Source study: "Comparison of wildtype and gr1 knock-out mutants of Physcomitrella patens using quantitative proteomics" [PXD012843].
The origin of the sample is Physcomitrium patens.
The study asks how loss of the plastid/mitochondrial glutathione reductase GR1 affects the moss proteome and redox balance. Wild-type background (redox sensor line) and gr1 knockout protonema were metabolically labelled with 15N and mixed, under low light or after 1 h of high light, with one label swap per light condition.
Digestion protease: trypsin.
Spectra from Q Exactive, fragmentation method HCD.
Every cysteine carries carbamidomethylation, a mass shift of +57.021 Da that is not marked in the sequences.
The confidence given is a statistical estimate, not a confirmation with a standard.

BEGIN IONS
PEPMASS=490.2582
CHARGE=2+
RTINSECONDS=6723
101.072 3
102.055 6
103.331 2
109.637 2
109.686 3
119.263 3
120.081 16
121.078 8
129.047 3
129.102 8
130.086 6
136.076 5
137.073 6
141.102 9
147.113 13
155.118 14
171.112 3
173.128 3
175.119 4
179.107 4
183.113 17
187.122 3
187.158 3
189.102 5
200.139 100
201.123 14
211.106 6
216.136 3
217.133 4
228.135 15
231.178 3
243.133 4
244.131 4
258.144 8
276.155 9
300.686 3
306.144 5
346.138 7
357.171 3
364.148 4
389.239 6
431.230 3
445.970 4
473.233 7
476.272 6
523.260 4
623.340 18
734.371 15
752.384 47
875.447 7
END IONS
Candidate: NIEFSLEK [99%]
Modified residues: none; Theoretical neutral mass: 978.5022 Da; Precursor mass error: -0.4 ppm; Backbone bonds with an ion: 6 of 7; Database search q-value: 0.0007; Protein match: NAD(P)H-quinone oxidoreductase subunit 5, chloroplastic (ndhF, Q6YXQ6); Protein's organism: Physcomitrium patens; Measured neutral mass: 978.502 Da
Annotated peaks:
200.139	a2+
752.384	y6+
623.340	y5+
183.113	int. SL-H2O
120.081	imm. F
228.135	b2+
734.371	y6-H2O+
201.123	int. SL
147.113	y1+
276.155	y2+
258.144	y2-H2O+
129.102	y1-H2O+
346.138	int. EFS-H2O
476.272	y4+
389.239	y3+
211.106	b2-NH3+
102.055	imm. E
130.086	y1-NH3+
364.148	int. EFS
243.133	int. IE
173.128	int. SL-CO